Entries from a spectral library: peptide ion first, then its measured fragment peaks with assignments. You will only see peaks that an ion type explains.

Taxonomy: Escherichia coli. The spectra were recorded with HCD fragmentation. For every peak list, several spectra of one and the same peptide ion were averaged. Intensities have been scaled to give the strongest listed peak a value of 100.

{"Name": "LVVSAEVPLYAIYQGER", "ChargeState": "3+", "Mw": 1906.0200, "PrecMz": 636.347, "peaks": [[136.076, 100, "Imm-Y"], [175.120, 32, "y1"], [185.166, 56, "a2"], [213.161, 34, "b2"], [361.185, 17, "y3"], [489.245, 18, "y4"], [599.338, 13, "b6"], [652.307, 50, "y5"], [698.412, 16, "b7"], [765.393, 30, "y6"], [836.429, 31, "y7"], [999.491, 27, "y8"], [1209.630, 30, "y10"]]}
Confidence in the match: secure

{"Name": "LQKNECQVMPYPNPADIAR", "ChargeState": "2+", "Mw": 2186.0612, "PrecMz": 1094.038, "peaks": [[101.071, 4, "Imm-Q"], [136.076, 4, "Imm-Y"], [158.092, 3, "y1-NH3"], [175.119, 22, "y1"], [225.123, 9, "b2-NH3"], [229.129, 3, "y2-NH3"], [232.075, 4, "CQ internal"], [242.149, 21, "b2"], [243.144, 4, "KN internal"], [244.092, 9, "NE internal"], [246.156, 8, "y2"], [284.123, 8, "PAD internal"], [331.143, 3, "CQV internal"], [347.101, 5, "NEC internal"], [354.176, 5, "KNE-H2O internal"], [359.239, 51, "y3"], [372.187, 5, "KNE internal"], [397.207, 4, "PADI internal"], [467.259, 4, "b4-NH3"], [474.266, 7, "y4"], [475.160, 6, "NECQ internal"], [475.197, 4, "KNEC internal"], [484.287, 10, "b4"], [495.219, 8, "PNPAD internal"], [608.303, 3, "PNPADI internal"], [613.329, 5, "b5"], [625.329, 5, "y6-NH3"], [642.356, 25, "y6"], [716.340, 3, "b6"], [739.372, 5, "y7-NH3"], [756.399, 4, "y7"], [836.425, 5, "y8-NH3"], [844.398, 3, "b7"], [853.451, 44, "y8"], [943.468, 3, "b8"], [1016.515, 8, "y9"], [1096.543, 4, "y10-NH3"], [1113.567, 100, "y10"], [1244.607, 42, "y11"], [1343.675, 13, "y12"], [1454.708, 3, "y13-NH3"], [1471.733, 4, "y13"], [1574.742, 8, "y14"], [1703.782, 4, "y15"], [1817.823, 4, "y16"]]}
Confidence in the match: secure

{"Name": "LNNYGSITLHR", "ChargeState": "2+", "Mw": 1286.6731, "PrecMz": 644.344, "peaks": [[136.076, 38, "Imm-Y"], [175.119, 100, "y1"], [200.139, 24, "a2"], [211.108, 18, "b2-NH3"], [228.135, 67, "b2"], [325.151, 16, "b3-NH3"], [342.177, 30, "b3"], [425.263, 14, "y3"], [526.312, 33, "y4"], [639.395, 16, "y5"], [726.430, 20, "y6"], [783.451, 84, "y7"], [946.513, 27, "y8"], [1060.556, 24, "y9"]]}
Confidence in the match: secure